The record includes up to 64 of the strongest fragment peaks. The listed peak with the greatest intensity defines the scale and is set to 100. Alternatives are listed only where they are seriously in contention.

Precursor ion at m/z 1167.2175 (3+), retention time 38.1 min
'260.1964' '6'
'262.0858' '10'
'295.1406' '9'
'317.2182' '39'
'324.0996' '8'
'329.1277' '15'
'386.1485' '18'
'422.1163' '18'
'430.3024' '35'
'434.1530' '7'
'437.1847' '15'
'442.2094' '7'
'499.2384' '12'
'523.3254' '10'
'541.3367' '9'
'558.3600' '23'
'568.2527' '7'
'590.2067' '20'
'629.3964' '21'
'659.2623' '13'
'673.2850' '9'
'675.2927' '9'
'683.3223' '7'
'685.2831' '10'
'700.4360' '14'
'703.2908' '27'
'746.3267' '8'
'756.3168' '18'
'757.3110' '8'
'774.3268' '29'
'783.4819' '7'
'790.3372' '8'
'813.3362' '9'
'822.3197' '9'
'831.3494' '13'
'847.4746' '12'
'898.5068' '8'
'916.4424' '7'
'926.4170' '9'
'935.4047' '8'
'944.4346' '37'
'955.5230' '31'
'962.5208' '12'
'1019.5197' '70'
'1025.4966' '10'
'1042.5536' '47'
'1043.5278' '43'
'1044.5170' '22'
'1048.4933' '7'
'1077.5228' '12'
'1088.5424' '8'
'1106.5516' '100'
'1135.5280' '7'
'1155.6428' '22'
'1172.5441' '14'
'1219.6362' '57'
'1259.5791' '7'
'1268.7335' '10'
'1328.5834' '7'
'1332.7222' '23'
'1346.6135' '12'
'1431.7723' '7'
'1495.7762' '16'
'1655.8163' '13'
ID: TC[Carbamidomethyl]C[Carbamidomethyl]PALAGLVESSPQC[Carbamidomethyl]LC[Carbamidomethyl]YLLSGDM[Oxidation]AAQLGIK
Confidence: 0.99
Error: -0.5 ppm | Intensity explained: 81% | Bond coverage: 23 of 31 | Order taken from the database: T1-C2, P4-A5, V10-E11, P14-L17, G23-D24, I31-K32
Fragment annotation:
mz,ion
260.1964,y2
317.2182,y3
430.3024,y4
558.3600,y5
629.3964,y6
700.4360,y7
847.4746,y8
1019.5197,y10
1106.5516,y11
1219.6362,y12
1332.7222,y13
1495.7762,y14
1655.8163,y15
1077.5228,y19^2
262.0858,b2
422.1163,b3
590.2067,b5
703.2908,b6
774.3268,b7
831.3494,b8
944.4346,b9
1172.5441,b11
1259.5791,b12
1346.6135,b13
541.3367,y5-NH3
955.5230,y10-CH4SO
1042.5536,y11-CH4SO
1088.5424,y11-H2O
1155.6428,y12-CH4SO
685.2831,b6-H2O
756.3168,b7-H2O
813.3362,b8-H2O
926.4170,b9-H2O
1025.4966,b10-H2O
675.2927,a6
916.4424,a9
324.0996,internal C[Carbamidomethyl]Y
329.1277,internal C[Carbamidomethyl]PA
386.1485,internal PQC[Carbamidomethyl]
434.1530,internal C[Carbamidomethyl]LC[Carbamidomethyl]
437.1847,internal LC[Carbamidomethyl]Y
442.2094,internal C[Carbamidomethyl]PAL
523.3254,internal PALAGL
659.2623,internal PQC[Carbamidomethyl]LC[Carbamidomethyl]

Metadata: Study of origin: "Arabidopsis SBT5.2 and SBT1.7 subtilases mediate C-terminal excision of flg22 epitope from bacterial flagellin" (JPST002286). Experimental condition: organism: Arabidopsis thaliana; strain: Columbia; material: native 2D gel piece of submerged culture medium; genotype: wild type; medium: B5 liquid medium with 1% sucrose; extract: in-gel Lys-C/trypsin digest. Digestion of the proteins employed trypsin. Acquisition: HCD on Q Exactive.